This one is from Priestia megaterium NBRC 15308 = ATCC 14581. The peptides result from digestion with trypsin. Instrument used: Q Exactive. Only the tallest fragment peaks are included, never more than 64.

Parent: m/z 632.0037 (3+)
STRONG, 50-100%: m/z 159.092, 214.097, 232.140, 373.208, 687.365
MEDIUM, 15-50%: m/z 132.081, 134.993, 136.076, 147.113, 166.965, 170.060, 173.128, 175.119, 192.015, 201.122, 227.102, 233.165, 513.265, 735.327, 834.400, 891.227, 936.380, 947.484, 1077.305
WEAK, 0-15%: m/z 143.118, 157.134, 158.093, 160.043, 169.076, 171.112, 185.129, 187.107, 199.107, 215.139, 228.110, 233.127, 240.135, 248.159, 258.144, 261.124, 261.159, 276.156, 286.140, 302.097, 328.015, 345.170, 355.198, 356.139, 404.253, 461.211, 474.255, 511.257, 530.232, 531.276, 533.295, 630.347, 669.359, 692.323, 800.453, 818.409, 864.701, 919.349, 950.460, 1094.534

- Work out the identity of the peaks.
  147.113: y1, 276.156: y2, 373.208: y3, 187.107: y3++, 474.255: y4, 531.276: y5, 630.347: y6, 687.365: y7, 800.453: y8, 735.327: b7, 834.400: b8, 947.484: b9, 258.144: y2-H2O, 355.198: y3-H2O, 513.265: y5-H2O, 669.359: y7-H2O, 286.140: int ADV, 302.097: int DAD, 136.076: Y immonium

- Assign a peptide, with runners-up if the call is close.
  #1 AAYKDADVIFIGVGTPEK (confidence 0.99)

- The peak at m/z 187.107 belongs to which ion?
  The m/z 187.107 peak is y3++, meaning the last 3 residues (PEK), charge 2+.

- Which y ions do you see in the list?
  y1, y2, y3, y4, y5, y6, y7 and y8.

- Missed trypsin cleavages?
  Missed sites: 1, after K4.

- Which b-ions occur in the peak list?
  b7, b8 and b9.